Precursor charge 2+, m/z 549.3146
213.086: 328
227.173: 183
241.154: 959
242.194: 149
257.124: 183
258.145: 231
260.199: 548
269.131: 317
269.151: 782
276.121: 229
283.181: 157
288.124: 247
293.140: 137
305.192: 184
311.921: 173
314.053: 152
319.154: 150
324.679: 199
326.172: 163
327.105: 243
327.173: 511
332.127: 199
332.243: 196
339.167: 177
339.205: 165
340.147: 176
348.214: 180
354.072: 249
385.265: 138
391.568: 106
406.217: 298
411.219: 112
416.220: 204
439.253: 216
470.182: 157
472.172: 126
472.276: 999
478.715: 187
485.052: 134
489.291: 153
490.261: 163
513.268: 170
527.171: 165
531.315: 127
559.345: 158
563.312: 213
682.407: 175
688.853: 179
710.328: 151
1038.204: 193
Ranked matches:
* [+26.0157]-IEFPLPDIK (highly likely)
Modified residues: an acetaldehyde adduct on the N-terminus
Monoisotopic mass: 1096.6168 Da
Share of listed intensity explained: 35%
Residues whose order the peaks leave open: I1-E2, P6-D7, I8-K9
Assigned peaks: [(472.28, "y(4)"), (241.15, "a(2)"), (269.15, "b(2)"), (260.20, "y(2)"), (439.25, "int(LPDI)"), (416.22, "b(3)"), (682.41, "y(6)"), (513.27, "b(4)"), (326.17, "int(LPD)")]

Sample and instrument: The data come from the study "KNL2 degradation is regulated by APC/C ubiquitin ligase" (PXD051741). Organism of origin: Arabidopsis thaliana. Cleaved with trypsin. Measured on maXis.